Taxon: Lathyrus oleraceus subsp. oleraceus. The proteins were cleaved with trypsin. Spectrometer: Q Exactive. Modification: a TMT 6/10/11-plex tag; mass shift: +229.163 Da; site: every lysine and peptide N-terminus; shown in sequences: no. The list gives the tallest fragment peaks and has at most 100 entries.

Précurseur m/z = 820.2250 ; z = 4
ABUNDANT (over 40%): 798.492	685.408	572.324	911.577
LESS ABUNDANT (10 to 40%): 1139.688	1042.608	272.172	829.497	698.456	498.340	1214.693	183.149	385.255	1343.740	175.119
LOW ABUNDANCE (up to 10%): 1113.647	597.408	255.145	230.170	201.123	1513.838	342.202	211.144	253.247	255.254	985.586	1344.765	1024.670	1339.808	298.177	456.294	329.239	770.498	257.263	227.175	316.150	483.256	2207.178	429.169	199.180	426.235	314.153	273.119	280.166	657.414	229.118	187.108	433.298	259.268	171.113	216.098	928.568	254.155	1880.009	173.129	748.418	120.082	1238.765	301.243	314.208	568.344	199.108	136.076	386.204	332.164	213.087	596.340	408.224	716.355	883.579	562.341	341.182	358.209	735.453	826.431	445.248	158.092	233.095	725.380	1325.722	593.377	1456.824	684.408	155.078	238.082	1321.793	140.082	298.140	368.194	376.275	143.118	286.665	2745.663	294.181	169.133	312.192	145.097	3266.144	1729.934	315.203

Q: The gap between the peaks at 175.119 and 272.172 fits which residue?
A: Observed 97.053, residue mass 97.053, matched to proline (P).

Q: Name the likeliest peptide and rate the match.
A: VQDLLLLDVTPLSQGLETAGGVMTVLIPR
Est. probability: 99%

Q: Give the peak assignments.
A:
mz,ion
798.49,b5+
685.41,b4+
572.32,b3+
911.58,b6+
1139.69,b8+
1042.61,y10+
272.17,y2+
829.50,y7+
698.46,y6+
498.34,y4+
1214.69,y12+
183.15,int(PL-CO)
385.26,y3+
1343.74,y13+
175.12,y1+
1113.65,y11+
597.41,y5+
255.15,y2-NH3+
230.17,tag ion
201.12,int(VT)
1513.84,y15+
342.20,int(DLL)
211.14,int(PL)
985.59,y9+
1344.77,y26-H2O++
1024.67,b7+
1339.81,b10+
298.18,int(VTP)
329.24,b1+
770.50,a5+
227.18,int(LL)
316.15,int(DVT)
483.26,int(PLSQG)
199.18,int(LL-CO)
426.24,int(PLSQ)
314.15,int(VMT-H2O)
273.12,int(SQG)
280.17,int(VTP-H2O)
657.41,a4+
229.12,int(DL)
171.11,int(GL)
216.10,int(SQ)
928.57,y8+
173.13,int(VT-CO)
748.42,y15-H2O++
1238.77,b9+
301.24,a1+
314.21,int(TVL)
199.11,int(TP)
386.20,int(LSQG)
332.16,int(VMT)
596.34,int(PLSQGL)
883.58,a6+
445.25,int(MTVL)
158.09,y1-NH3+
233.10,int(MT)
1325.72,y13-H2O+
1456.82,y14+
1321.79,b10-H2O+
298.14,int(DVT-H2O)
143.12,int(GL-CO)
294.18,int(TPL-H2O)
312.19,int(TPL)

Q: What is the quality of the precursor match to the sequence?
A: m/z calculated: 820.2215. Resulting error: +4.2 ppm.

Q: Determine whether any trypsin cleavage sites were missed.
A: Missed sites: 0.

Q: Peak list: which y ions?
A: y1, y2, y3, y4, y5, y6, y7, y8, y9, y10, y11, y12, y13, y14 and y15.